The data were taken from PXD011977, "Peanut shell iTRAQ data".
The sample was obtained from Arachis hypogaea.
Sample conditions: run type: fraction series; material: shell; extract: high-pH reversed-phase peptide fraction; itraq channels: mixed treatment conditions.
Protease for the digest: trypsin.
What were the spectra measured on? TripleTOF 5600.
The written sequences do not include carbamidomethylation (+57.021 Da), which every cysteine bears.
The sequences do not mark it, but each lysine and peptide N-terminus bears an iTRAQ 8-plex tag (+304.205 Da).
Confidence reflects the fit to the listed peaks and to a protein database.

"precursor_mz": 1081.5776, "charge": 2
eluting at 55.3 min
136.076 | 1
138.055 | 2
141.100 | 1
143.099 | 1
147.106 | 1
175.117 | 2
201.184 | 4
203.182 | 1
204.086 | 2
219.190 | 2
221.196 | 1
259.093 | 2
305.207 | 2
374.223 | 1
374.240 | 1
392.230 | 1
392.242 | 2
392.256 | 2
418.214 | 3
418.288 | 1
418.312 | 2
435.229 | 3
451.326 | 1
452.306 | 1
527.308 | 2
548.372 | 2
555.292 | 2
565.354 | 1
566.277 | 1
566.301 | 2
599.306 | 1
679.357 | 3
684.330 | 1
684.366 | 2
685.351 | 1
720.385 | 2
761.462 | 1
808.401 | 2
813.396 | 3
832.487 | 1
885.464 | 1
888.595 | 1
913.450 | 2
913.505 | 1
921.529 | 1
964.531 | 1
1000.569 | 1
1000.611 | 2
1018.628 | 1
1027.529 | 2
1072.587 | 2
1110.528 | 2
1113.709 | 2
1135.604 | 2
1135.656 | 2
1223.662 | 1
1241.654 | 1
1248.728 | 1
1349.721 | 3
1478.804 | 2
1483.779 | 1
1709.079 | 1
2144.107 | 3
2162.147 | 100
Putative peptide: SYEETLTILELMPYR
Match probability: 0.99
Modifications: only the fixed ones; Theoretical neutral mass: 2161.1284 Da; Explained intensity: 17%; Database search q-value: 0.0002; Measured neutral mass: 2161.141 Da; Residues the ladder does not order: Y2-E3, T5-L6, T7-I8, P13-Y14
Matched peaks: 136.076 (Imm-Y) | 175.117 (y1) | 392.242 (b1) | 418.214 (y3-NH3) | 435.229 (y3) | 527.308 (a2) | 566.277 (y4) | 679.357 (y5) | 808.401 (y6) | 813.396 (b4) | 1027.529 (b6) | 1072.587 (p-H2O(2+)) | 1135.604 (y9) | 1223.662 (b8-H2O) | 1241.654 (b8) | 1478.804 (y12) | 1483.779 (b10)